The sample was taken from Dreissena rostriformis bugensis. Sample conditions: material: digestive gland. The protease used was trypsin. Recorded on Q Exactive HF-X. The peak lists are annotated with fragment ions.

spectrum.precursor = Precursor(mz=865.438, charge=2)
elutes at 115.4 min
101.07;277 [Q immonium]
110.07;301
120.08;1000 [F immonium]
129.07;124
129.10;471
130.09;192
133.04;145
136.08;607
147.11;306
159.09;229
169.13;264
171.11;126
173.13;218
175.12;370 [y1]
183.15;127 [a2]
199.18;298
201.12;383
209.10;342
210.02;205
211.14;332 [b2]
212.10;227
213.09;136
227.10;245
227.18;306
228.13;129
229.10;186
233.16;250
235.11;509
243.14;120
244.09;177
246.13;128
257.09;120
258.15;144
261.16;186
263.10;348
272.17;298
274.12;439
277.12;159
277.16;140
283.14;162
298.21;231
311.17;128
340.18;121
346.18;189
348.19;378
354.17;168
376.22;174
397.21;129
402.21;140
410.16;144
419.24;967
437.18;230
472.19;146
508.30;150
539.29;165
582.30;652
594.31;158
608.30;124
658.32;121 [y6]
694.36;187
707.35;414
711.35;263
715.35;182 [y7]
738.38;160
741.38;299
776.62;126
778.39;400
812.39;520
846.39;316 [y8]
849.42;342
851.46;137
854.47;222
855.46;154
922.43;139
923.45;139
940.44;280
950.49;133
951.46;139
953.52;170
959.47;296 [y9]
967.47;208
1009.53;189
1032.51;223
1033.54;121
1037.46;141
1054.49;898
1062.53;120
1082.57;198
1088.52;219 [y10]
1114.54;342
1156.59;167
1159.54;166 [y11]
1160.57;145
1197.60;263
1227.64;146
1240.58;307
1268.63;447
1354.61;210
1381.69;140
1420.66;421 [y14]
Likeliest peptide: LPVGGFAELMGSNGPQR, 90%
PTMs: none
Monoisotopic mass: 1728.8617 Da
Bond coverage: 9 of 16
Source protein: E3 ubiquitin-protein ligase (DPMN_175951, A0A9D4E927)
Residues whose order the peaks leave open: L1-P2, G4-F6, S12-Q16